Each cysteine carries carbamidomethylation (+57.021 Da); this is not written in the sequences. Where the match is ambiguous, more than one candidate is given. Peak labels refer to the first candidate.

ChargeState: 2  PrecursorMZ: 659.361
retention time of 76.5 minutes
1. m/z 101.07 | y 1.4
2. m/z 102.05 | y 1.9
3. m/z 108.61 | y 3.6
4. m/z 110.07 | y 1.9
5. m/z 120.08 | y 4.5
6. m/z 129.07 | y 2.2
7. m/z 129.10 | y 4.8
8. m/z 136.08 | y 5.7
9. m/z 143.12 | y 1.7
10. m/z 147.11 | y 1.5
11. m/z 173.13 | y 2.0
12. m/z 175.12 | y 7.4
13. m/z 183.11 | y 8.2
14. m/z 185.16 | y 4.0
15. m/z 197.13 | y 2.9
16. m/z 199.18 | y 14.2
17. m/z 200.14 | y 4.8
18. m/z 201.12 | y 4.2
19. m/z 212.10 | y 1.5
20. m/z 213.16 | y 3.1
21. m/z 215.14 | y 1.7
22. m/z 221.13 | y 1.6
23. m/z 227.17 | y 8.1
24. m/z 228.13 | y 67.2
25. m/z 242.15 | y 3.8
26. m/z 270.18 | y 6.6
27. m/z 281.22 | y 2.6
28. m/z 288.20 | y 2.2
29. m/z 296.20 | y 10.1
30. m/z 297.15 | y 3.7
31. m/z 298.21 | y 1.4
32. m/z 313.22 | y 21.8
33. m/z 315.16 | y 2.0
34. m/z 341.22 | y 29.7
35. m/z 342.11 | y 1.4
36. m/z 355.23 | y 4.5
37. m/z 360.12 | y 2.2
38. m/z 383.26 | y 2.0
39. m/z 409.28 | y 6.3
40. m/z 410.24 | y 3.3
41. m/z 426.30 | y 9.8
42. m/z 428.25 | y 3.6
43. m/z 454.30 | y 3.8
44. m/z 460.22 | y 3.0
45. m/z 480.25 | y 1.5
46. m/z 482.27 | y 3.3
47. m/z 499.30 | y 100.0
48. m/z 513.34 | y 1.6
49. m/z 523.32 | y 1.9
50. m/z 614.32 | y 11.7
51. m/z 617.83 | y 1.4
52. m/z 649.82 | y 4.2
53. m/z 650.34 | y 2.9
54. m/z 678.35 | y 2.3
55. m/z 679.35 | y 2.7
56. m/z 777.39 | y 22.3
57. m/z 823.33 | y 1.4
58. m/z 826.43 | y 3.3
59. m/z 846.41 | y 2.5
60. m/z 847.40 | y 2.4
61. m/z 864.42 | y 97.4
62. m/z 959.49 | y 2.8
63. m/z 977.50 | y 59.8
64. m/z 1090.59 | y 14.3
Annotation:
y1 +R 175.12
y2 +L 288.20
y4 +PN 499.30
y5 +D 614.32
y6 +Y 777.39
y7 +S 864.42
y8 +L 977.50
y9 +L 1090.59
b2 +AG 129.07
b3 +V 228.13
b4 +L 341.22
b5 +L 454.30
y4-NH3 482.27
y7-H2O 846.41
y7-NH3 847.40
y8-H2O 959.49
y8-H2O++ 480.25
b6-H2O 523.32
a2 101.07
a3 200.14
a4 313.22
a5 426.30
internal LS-CO 173.13
internal LS-H2O 183.11
internal VL-CO 185.16
internal LL-CO 199.18
internal LS 201.12
internal PN 212.10
internal VL 213.16
internal LL 227.17
internal GVL 270.18
internal GVLL 383.26
imm. Y 136.08
Leading candidate: AGVLLSYDPNLR
Estimated confidence: 99%
Alternatives: -
PTMs: none
Molecular formula: C59H96N16O18
Monoisotopic mass: 1316.7089 Da

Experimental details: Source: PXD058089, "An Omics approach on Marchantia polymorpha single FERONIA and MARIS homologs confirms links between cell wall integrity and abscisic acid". The material is from Marchantia polymorpha. Proteins were subjected to digestion with trypsin. Instrument: Q Exactive Plus (fragmentation by HCD).